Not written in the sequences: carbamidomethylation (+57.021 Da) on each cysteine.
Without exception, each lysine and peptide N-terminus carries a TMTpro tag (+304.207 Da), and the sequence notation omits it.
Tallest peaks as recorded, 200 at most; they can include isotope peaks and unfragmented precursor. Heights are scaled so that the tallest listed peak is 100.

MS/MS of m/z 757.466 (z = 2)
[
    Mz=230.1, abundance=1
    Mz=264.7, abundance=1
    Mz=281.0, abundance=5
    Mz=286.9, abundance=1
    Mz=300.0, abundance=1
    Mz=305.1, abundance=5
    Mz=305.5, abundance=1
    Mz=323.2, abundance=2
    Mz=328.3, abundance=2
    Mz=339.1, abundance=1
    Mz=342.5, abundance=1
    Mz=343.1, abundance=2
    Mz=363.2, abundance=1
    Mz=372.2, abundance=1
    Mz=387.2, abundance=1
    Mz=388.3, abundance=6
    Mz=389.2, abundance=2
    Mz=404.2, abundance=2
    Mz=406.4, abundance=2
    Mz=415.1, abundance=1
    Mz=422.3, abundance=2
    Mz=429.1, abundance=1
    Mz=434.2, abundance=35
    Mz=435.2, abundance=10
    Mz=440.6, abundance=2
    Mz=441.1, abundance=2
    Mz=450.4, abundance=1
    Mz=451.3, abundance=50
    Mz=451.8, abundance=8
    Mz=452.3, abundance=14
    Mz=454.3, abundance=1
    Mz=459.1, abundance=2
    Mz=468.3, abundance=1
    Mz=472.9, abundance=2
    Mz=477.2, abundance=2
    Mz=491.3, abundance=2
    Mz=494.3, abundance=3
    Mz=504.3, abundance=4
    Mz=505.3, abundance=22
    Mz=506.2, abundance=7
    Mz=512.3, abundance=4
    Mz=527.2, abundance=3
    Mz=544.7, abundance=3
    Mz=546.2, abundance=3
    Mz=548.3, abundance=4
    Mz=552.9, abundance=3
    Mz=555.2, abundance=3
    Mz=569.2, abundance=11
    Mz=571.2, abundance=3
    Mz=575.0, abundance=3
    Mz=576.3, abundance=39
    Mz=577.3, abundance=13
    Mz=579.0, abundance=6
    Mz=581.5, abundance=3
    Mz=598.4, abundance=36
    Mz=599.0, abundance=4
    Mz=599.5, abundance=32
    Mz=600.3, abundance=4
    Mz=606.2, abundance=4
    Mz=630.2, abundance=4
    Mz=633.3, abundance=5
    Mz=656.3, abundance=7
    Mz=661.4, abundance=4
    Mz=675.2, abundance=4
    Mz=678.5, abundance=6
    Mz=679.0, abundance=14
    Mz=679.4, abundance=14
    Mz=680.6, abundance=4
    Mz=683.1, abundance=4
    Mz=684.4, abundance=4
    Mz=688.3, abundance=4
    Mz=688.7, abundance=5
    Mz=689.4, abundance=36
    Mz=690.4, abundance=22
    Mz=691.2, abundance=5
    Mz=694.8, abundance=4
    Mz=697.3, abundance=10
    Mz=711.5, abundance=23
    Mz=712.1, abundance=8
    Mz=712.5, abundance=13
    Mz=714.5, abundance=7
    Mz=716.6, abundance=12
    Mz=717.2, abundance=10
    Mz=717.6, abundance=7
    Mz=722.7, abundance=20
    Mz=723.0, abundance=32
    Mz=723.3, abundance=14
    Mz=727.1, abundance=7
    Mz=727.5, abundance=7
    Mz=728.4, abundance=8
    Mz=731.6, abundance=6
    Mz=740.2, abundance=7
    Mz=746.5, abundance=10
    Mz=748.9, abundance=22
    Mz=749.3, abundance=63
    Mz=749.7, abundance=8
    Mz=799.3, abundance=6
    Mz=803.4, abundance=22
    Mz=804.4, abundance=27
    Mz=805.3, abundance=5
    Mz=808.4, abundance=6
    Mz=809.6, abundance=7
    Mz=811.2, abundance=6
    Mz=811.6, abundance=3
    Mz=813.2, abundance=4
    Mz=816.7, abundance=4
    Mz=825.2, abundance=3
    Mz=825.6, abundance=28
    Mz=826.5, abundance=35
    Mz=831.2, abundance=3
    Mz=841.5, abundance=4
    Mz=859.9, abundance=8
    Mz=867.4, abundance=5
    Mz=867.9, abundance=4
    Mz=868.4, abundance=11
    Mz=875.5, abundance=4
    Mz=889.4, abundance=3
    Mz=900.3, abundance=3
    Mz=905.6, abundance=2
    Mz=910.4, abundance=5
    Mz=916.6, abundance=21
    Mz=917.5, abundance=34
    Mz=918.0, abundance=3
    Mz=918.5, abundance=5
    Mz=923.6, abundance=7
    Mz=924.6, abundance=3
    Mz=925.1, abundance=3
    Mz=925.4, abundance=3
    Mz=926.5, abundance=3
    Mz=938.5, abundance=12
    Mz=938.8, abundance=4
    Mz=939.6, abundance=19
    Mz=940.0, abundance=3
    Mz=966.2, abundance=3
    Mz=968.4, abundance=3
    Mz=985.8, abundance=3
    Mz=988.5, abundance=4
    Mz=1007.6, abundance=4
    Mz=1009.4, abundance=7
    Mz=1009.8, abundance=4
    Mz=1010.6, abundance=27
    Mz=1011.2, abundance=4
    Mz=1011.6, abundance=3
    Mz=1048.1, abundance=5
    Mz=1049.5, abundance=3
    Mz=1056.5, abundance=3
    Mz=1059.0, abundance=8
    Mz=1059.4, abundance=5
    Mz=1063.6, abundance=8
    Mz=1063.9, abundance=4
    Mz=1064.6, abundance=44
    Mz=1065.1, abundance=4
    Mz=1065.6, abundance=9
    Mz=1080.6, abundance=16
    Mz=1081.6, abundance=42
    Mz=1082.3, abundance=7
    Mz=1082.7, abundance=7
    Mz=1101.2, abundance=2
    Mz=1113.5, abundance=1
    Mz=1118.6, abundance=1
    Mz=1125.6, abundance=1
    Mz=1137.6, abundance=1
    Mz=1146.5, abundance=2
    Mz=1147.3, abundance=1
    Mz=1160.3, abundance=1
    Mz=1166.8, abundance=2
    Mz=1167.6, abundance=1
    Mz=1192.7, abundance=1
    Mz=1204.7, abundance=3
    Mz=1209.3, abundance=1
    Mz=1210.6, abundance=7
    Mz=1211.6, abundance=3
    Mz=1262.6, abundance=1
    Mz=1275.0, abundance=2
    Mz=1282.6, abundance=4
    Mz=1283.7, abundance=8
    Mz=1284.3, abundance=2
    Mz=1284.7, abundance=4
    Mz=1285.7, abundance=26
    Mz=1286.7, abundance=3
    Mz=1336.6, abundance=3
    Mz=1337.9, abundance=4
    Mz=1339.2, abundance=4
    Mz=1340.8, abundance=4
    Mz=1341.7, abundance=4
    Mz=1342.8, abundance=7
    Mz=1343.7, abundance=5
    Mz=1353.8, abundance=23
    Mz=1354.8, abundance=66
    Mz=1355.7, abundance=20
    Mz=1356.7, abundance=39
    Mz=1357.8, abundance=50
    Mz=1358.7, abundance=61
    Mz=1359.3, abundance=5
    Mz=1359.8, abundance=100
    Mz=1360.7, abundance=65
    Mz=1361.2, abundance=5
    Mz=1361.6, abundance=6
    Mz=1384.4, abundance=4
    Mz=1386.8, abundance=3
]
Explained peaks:
451.3  y1
576.3  b3
598.4  y2
689.4  b4
434.2  b1
825.6  y4
711.5  y3
803.4  b5
505.3  b2
916.6  b6
1080.6  y7
577.3  b3 13C
938.5  y5
435.2  b1 13C
1063.6  b7
506.2  b2 13C
808.4  y4-NH3
548.3  a3
Sequence: EAALNLFK (prob. 0.99)
PTMs: only the fixed ones
Monoisotopic mass: 1512.9161 Da
Matched intensity: 20%
Protein match: Sugar ABC transporter sugar-binding protein (KY5_6173, A0A291QHK6)
Taxon: Streptomyces formicae

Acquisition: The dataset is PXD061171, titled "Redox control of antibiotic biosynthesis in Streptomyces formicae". The material is from Streptomyces formicae. The sample: material: whole-cell biomass; medium: SFM agar; time: 5 days growth. Proteins were cut into peptides with trypsin. Instrument and fragmentation method: Orbitrap Eclipse, CID. Low-resolution MS/MS; allow 0.5 m/z on fragment masses.